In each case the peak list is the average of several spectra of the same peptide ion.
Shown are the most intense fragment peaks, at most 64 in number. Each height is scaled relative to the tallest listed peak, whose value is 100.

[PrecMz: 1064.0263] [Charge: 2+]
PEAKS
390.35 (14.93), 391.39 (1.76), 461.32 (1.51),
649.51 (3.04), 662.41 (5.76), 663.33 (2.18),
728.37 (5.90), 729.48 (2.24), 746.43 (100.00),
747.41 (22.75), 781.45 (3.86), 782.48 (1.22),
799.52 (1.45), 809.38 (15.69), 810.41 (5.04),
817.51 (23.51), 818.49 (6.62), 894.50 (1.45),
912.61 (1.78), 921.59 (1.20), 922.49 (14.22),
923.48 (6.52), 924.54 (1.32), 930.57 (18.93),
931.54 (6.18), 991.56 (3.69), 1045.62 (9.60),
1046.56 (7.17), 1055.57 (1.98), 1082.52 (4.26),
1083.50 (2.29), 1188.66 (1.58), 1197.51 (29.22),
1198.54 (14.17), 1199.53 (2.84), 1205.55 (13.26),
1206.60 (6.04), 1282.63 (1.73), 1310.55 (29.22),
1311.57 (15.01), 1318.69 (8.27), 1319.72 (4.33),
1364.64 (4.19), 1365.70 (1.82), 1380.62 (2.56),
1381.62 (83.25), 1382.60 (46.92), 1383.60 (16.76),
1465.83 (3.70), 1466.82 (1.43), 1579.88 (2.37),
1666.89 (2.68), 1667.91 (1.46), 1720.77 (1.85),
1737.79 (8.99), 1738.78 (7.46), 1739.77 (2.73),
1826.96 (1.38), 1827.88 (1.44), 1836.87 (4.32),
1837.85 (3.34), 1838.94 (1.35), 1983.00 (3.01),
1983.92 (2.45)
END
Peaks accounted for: y2 +VK(+144.10) at 390.35 | y5 +GSD at 649.51 | y6 +P at 746.43 | y7 +A at 817.51 | y8 +L at 930.57 | y9 +D at 1045.62 | y10 +C(+57.02) at 1205.55 | y11 +L at 1318.69 | y12 +F at 1465.83 | y13 +N at 1579.88 | y14 +S at 1666.89 | b3 +(+144.10)-GVC(+57.02) at 461.32 | b5 +SN at 662.41 | b6 +F at 809.38 | b7 +L at 922.49 | b8 +C(+57.02) at 1082.52 | b9 +D at 1197.51 | b10 +L at 1310.55 | b11 +A at 1381.62 | b15 at 1737.79 | b16 +V at 1836.87 | y6-H2O at 728.37 | b11-NH3 at 1364.64 | b15-NH3 at 1720.77 | y2 M+1 at 391.39 | b5 M+1 at 663.33 | y6 M+1 at 747.41 | b6 M+1 at 810.41 | y7 M+1 at 818.49 | b7 M+1 at 923.48 | y8 M+1 at 931.54 | y9 M+1 at 1046.56 | b8 M+1 at 1083.50 | b9 M+1 at 1198.54 | y10 M+1 at 1206.60 | b10 M+1 at 1311.57 | y11 M+1 at 1319.72 | b11-NH3 M+1 at 1365.70 | b11 M+1 at 1382.60 | y12 M+1 at 1466.82 | y14 M+1 at 1667.91 | b15 M+1 at 1738.78 | b16 M+1 at 1837.85
Peptide call: (+144.10)-GVC(+57.02)SNFLC(+57.02)DLAPGSDVK(+144.10) - 99%
Chemical formula: C85[13C]6H147N23[15N]2O29S2
Order not shown by the fragments: G1-C3, G13-D15

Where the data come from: The specimen is from Arabidopsis thaliana. Fragmentation: CID. Low-resolution MS/MS; allow 0.5 m/z on fragment masses.